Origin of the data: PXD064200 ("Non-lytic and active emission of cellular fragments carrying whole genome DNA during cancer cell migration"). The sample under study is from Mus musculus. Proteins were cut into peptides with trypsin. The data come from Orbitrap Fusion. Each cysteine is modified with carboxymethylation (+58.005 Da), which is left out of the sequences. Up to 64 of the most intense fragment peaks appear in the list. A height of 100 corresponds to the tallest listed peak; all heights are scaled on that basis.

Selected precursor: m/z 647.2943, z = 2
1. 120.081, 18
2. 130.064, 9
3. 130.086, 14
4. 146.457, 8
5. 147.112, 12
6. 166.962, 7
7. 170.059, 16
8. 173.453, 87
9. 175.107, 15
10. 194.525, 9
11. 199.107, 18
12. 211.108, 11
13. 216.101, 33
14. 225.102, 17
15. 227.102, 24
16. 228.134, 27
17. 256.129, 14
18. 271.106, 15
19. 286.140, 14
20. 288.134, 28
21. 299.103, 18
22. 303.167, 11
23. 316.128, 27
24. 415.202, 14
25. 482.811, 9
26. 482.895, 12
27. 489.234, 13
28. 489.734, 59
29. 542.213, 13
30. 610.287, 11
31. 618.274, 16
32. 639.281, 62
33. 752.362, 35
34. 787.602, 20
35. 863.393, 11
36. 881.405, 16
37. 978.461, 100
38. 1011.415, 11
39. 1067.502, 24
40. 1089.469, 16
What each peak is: 147.112 -> y1 +K | 639.281 -> y5 | 881.405 -> y7 +EL | 978.461 -> y8 +P | 489.734 -> y8++ | 316.128 -> b2 +WE | 752.362 -> b6 | 130.086 -> y1-NH3 | 863.393 -> y7-H2O | 288.134 -> a2 | 199.107 -> internal EP-CO | 227.102 -> internal EP | 120.081 -> imm F
First choice: WEPELPSCFK [99%]
Mods: only the fixed ones | Molecular formula: C60H84N12O18S | Monoisotopic mass: 1292.5747 Da | Matched intensity: 47% | Bond coverage: 5 of 9 | Protein match: Complement component receptor 1-like protein (Cr1l, Q64735) | Position in protein: 329-338 | Residues whose order the peaks leave open: W1-E2, E4-L5, S7-F9